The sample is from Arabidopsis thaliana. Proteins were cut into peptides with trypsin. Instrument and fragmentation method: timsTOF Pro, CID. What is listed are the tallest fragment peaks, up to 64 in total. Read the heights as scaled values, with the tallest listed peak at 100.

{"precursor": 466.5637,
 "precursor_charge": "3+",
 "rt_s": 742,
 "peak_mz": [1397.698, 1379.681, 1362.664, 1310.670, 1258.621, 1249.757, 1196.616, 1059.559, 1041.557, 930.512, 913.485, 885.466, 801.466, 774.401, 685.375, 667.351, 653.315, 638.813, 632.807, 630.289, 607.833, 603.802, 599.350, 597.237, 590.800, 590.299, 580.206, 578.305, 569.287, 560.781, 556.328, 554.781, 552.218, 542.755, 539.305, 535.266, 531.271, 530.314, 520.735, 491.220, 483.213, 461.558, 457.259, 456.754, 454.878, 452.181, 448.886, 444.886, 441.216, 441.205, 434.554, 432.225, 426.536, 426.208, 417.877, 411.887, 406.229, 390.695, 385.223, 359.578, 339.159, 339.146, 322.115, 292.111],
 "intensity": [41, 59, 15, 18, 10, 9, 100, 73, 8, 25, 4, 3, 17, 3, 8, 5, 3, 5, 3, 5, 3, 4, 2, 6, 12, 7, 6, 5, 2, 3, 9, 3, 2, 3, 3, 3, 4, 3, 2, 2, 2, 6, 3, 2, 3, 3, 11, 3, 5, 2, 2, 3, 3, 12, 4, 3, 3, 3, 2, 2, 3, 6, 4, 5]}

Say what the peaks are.
ion	m/z
b3-NH3	322.115
b3	339.146
VER internal	385.223
y7-H2O++	456.754
y4-NH3	556.328
b5-NH3	580.206
y9-NH3++	590.299
b5	597.237
y5-NH3	685.375
y6	801.466
y7-NH3	913.485
y7	930.512
y8-H2O	1041.557
y8	1059.559
y9	1196.616
y10	1310.670
precursor	1397.698

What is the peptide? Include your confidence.
SNHEEVERLER
Probability correct: 0.99

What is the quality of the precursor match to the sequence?
The calculated m/z equals 466.5638; accordingly, the error equals -0.2 ppm.

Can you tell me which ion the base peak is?
The annotation at m/z 1196.616 is y9, which stands for the last 9 residues (HEEVERLER), charge 1+.